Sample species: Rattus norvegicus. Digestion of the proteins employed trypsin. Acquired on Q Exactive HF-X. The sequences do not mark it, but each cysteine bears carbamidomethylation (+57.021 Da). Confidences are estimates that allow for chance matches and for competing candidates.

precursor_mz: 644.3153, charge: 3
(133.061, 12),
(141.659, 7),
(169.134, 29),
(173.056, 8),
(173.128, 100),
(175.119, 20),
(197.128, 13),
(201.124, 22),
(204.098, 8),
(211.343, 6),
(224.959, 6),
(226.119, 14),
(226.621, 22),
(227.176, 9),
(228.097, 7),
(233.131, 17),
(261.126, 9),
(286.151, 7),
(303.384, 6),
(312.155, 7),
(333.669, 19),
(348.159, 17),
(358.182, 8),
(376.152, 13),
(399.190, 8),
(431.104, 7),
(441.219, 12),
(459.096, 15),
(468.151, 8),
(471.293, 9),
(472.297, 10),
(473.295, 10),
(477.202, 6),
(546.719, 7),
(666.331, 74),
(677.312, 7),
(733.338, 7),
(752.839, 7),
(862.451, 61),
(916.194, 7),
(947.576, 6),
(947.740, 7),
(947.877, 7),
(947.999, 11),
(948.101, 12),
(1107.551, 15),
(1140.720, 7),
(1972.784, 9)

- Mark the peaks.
  175.119 (y1 +R), 441.219 (y3 +HE), 666.331 (y5 +PQ), 333.669 (y5++), 862.451 (y7 +PV), 1107.551 (y10 +SSA), 201.124 (b2 +TV), 348.159 (b3 +M(+15.99)), 677.312 (b6 +LDT), 286.151 (y2-H2O), 173.128 (a2), 169.134 (internal-PV-CO), 197.128 (internal-PV), 226.119 (internal-PQ), 233.131 (internal-M(+15.99)L-CO), 261.126 (internal-M(+15.99)L), 376.152 (internal-M(+15.99)LD), 477.202 (internal-M(+15.99)LDT)

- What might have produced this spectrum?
  TVM(+15.99)LDTFSSAPVPQHER
Confidence in the match: 0.99